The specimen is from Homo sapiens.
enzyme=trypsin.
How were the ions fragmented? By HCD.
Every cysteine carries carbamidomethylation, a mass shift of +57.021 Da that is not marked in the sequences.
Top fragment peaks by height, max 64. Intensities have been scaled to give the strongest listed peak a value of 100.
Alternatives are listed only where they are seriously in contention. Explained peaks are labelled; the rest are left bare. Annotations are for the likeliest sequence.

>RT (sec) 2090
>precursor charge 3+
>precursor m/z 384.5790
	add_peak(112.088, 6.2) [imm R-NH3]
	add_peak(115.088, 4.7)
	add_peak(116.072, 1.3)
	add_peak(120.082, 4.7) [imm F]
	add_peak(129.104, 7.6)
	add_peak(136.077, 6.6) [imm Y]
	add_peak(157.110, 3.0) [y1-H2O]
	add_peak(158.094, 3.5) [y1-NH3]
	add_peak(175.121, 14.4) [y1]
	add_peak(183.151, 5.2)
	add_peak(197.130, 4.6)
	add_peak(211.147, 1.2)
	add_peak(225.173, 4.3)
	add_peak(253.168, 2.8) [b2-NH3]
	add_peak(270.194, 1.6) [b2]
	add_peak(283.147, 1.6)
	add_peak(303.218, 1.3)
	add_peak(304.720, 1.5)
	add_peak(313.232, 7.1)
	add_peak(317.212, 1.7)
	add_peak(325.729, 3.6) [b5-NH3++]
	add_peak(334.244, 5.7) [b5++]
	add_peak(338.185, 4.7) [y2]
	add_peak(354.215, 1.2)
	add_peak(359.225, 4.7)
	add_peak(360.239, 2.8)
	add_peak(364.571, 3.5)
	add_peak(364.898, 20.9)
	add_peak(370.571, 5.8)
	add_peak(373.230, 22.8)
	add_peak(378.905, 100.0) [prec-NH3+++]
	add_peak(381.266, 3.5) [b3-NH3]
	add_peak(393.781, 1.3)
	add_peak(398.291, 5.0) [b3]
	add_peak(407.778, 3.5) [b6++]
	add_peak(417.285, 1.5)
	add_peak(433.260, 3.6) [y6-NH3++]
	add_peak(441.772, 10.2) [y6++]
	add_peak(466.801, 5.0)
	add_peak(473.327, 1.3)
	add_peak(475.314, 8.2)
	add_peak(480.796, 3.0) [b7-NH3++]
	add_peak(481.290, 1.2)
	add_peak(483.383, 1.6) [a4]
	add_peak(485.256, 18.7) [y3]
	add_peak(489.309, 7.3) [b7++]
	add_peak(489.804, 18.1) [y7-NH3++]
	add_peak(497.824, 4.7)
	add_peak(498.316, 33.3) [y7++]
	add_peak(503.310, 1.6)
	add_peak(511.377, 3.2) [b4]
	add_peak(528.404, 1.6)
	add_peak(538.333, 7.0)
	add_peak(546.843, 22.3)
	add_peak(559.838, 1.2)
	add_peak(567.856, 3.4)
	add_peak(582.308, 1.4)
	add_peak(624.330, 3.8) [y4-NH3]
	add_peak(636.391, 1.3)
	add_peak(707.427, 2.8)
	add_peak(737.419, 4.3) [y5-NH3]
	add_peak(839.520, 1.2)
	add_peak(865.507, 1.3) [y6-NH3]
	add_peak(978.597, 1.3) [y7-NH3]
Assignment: RLKLRFYR (confidence 0.99)
Chemical formula: C54H90N18O10 | Theoretical neutral mass: 1150.7087 Da | Precursor mass error: +5.6 ppm | Intensity explained: 62% | Protein: Ras-related protein Rab-23 (RAB23, Q9ULC3) | Residues: 142-149 | Organism: Homo sapiens | Measured neutral mass: 1150.715 Da | Order taken from the database: none